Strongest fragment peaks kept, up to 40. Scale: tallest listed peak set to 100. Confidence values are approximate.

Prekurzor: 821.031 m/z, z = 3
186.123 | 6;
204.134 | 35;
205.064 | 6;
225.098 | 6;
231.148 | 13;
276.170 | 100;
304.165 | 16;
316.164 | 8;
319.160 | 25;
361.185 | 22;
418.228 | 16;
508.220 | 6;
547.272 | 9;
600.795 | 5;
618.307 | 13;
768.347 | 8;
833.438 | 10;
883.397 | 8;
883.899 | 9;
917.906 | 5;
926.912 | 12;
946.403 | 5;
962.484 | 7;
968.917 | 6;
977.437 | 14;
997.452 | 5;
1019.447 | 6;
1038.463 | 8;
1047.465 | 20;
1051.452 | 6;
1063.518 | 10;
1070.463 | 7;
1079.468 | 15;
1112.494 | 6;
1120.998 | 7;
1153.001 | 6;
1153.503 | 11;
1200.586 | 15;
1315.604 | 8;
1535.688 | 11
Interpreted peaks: {"a2": 276.170, "y2": 204.134, "y3": 319.160, "b3": 361.185, "y20-64^2": 1047.465, "b2": 304.165, "y4": 418.228, "y11": 1200.586, "y20^2": 1079.468, "y18^2": 977.437, "y6": 618.307, "y17^2": 926.912, "y14": 1535.688, "y21^2 M+1": 1153.503, "y10": 1063.518, "y8": 833.438, "y5": 547.272, "y16^2 M+1": 883.899, "y12": 1315.604, "y14^2": 768.347, "y16^2": 883.397, "y9": 962.484, "y21-64^2": 1120.998, "y20-18^2": 1070.463, "y21^2": 1153.001, "y18-17^2": 968.917, "b4": 508.220, "GM[Oxidation] internal": 205.064, "y2-18": 186.123, "y17-18^2": 917.906, "y11^2": 600.795}
Best candidate: [Carbamidomethyl]-VFGM[Oxidation]TSTEGYDHTESKAEVDGK, 90%
Modifications: carbamidomethylation on the N-terminus and oxidation on M4; Elemental formula: C103H157N27O41S; Matched intensity: 88%; Bonds covered: 17 of 21; Taxon: Phaeodactylum tricornutum; Measured neutral mass: 2460.071 Da

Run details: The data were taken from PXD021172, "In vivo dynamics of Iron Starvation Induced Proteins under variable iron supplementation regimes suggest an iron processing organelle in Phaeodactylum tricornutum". The biological material was derived from Phaeodactylum tricornutum. Sample conditions: material: cells. Digested with trypsin. The experiment used Q Exactive Plus as its mass spectrometer.